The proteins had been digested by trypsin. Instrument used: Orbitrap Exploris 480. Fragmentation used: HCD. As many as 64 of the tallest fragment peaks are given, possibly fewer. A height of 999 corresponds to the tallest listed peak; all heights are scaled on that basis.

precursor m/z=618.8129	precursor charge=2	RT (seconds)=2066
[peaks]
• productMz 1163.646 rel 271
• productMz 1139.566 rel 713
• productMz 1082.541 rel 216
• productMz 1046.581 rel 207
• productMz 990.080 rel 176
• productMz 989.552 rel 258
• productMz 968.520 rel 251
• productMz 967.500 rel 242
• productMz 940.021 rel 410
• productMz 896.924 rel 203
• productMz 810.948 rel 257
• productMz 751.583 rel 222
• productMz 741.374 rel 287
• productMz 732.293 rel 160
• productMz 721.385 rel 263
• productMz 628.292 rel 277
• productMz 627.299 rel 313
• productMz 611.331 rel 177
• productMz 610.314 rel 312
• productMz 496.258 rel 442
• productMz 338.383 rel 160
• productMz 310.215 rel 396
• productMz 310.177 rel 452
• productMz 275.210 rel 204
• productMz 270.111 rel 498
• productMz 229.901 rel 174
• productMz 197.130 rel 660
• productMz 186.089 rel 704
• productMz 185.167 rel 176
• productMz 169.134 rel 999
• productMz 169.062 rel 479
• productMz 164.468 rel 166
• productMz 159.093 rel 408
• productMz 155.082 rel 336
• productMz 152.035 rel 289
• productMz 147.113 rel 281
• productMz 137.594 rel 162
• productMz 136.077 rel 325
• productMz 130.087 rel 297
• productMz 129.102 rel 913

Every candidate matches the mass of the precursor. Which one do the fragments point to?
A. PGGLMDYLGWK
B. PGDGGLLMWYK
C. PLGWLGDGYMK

B - PGDGGLLMWYK. How many b and y ions match? 4 for A, 11 for B and 2 for C.

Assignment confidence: 99%
Fragment matches:
| m/z | ion |
|---|---|
| 147.113 | y1 |
| 310.177 | y2 |
| 496.258 | y3 |
| 627.299 | y4 |
| 967.500 | y8 |
| 1082.541 | y9 |
| 1139.566 | y10 |
| 155.082 | b2 |
| 270.111 | b3 |
| 610.314 | b7 |
| 741.374 | b8 |
| 129.102 | y1-H2O |
| 130.087 | y1-NH3 |
| 136.077 | imm Y |
| 159.093 | imm W |